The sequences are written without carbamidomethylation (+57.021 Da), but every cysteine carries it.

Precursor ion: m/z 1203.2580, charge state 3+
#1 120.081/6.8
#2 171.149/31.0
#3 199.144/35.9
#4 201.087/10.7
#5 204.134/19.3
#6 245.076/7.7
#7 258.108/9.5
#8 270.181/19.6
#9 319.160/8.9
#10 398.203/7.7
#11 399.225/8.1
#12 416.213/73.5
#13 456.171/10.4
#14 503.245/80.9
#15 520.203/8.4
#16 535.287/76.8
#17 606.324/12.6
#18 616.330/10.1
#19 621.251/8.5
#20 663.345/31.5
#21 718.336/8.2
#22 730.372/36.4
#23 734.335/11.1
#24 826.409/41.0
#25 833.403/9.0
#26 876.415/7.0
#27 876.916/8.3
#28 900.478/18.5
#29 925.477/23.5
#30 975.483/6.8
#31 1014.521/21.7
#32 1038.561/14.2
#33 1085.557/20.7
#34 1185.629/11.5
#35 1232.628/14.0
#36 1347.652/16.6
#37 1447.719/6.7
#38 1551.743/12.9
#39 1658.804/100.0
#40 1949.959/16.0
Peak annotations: 204.134 [y2], 319.160 [y3], 416.213 [y4], 503.245 [y5], 616.330 [y6], 730.372 [y7], 900.478 [y9], 1014.521 [y10], 1085.557 [y11], 1232.628 [y12], 1347.652 [y13], 1551.743 [y15], 876.415 [y17^2], 1949.959 [y19], 975.483 [y19^2], 398.203 [y4-H2O], 171.149 [internal VV-CO], 199.144 [internal VV], 201.087 [internal AE], 258.108 [internal AEG], 270.181 [internal VVA], 399.225 [internal VVAE], 120.081 [immonium F], 876.916 [y17^2 iso1]
Possible identities: {"[Acetyl]-WSYVVYYSPSEVRVVAEGFDFANGINISPDGK": "90%"}
Modified residues: acetylation on the N-terminus
Chemical formula: C167H239N39O51
Backbone bonds with an ion: 14 of 31
Protein: Serum paraoxonase/arylesterase 1 (PON1, P27169)
Position in protein: 202-233
Protein's organism: Homo sapiens

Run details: The sample comes from Homo sapiens. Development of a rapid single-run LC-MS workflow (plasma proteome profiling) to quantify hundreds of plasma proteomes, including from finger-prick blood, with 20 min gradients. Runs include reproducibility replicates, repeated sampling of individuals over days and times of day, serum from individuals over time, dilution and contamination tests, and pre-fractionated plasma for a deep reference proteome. Conditions of this sample: extract: depleted plasma, basic reversed-phase peptide fraction; fraction: 2. The spectra were recorded with HCD fragmentation.